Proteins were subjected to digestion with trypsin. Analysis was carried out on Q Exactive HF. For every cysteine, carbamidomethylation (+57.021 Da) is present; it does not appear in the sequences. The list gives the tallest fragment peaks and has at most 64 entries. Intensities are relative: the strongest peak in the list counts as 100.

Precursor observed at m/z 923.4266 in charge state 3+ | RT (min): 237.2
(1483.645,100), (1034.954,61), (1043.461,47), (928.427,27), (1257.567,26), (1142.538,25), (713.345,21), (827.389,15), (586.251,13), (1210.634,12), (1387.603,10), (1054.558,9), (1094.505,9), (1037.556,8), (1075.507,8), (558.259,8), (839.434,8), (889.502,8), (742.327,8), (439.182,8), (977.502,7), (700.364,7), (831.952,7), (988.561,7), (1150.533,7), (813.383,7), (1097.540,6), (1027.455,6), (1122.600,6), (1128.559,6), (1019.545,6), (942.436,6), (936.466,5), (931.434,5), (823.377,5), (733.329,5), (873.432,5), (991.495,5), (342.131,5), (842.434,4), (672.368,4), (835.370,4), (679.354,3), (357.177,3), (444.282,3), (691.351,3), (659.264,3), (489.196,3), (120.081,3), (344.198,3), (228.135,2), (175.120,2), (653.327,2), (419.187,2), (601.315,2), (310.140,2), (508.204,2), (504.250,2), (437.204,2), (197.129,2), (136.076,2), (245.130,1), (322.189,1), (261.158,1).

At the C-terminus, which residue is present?
The residue is arginine (R).

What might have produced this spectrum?
VQEPVFPPDEFPEDVDTNPMYFR - very strong

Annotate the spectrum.
175.12 y(1), 322.19 y(2), 713.35 y(5), 827.39 y(6), 928.43 y(7), 1043.46 y(8), 1142.54 y(9), 1257.57 y(10), 1483.65 y(12), 742.33 y(12) 2+, 1034.95 y(17) 2+, 228.14 b(2), 357.18 b(3), 700.36 b(6), 733.33 y(12)-H2O 2+, 437.20 b(4)-NH3, 991.50 b(9)-H2O, 672.37 a(6), 197.13 int. PV, 245.13 int. FP, 310.14 int. PPD, 342.13 int. PDE, 344.20 int. PVF, 439.18 int. PPDE, 489.20 int. PDEF, 586.25 int. PPDEF, 653.33 int. PVFPPD, 120.08 imm(F), 136.08 imm(Y)

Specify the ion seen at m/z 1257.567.
That peak, m/z 1257.567, is y(10): the last 10 residues (DVDTNPMYFR), charge 1+.

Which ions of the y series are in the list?
y1, y2, y5, y6, y7, y8, y9, y10, y12 and y17.

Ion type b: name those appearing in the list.
b2, b3 and b6.